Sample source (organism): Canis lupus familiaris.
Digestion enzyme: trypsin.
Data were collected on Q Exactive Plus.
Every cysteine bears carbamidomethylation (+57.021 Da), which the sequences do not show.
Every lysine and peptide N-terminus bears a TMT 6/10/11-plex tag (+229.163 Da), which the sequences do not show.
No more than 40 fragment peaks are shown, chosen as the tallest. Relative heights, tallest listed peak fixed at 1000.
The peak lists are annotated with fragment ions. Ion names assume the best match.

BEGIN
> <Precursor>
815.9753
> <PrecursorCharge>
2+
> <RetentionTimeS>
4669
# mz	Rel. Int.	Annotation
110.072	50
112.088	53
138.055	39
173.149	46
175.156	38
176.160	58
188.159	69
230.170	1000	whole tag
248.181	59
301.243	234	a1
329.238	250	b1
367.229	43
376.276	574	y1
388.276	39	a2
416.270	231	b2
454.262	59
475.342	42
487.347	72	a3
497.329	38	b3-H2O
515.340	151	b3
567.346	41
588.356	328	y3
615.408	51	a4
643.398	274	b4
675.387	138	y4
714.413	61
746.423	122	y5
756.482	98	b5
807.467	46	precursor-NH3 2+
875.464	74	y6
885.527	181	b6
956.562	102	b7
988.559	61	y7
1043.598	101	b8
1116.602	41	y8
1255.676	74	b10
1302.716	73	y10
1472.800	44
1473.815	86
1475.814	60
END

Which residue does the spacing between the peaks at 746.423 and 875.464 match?
A residue mass of 129.043, that of glutamate (E), matches the observed gap of 129.041.

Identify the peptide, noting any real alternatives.
VSVQLEASPDK
Certainty: 99%

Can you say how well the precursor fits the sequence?
Against the calculated m/z of 815.9744, the error is +1.1 ppm.

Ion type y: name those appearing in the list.
y1, y3, y4, y5, y6, y7, y8 and y10.